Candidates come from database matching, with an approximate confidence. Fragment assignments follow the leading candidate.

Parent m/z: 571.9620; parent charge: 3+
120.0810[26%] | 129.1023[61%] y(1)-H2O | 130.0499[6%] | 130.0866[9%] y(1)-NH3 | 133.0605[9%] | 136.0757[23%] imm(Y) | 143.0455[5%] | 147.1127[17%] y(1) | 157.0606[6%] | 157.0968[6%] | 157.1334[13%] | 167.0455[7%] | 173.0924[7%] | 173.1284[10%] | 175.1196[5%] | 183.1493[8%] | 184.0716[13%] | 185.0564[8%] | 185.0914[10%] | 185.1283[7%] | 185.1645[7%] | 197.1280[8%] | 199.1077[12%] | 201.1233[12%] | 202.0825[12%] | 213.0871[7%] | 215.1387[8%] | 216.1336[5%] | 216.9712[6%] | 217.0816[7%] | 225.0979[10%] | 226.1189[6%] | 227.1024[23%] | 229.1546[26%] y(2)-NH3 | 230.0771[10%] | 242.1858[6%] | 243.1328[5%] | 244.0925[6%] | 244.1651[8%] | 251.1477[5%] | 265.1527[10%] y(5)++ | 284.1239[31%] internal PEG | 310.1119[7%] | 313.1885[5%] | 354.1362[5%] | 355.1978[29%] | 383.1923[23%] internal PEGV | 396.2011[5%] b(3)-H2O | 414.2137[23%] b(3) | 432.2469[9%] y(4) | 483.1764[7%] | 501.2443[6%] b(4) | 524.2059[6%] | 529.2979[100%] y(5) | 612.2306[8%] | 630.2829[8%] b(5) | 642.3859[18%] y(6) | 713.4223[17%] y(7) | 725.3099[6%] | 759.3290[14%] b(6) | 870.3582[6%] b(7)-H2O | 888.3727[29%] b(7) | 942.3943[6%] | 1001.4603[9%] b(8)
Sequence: YIHSEEELAIPEGVK
Est. probability: 99%
Other possibilities: none found
Formula: C77H120N18O26
Error: +1.2 ppm
Share of listed intensity explained: 54%
Bond coverage: 10 of 14
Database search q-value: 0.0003
From protein: Ribosomal protein L6 (AA0117_g6418, A0A177DJV1)
Location: 3-17

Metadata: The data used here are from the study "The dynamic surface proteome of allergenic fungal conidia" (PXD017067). Conditions of this sample: organism: Alternaria alternata; material: resting conidia. The sample was digested using trypsin. For these measurements the instrument was Q Exactive.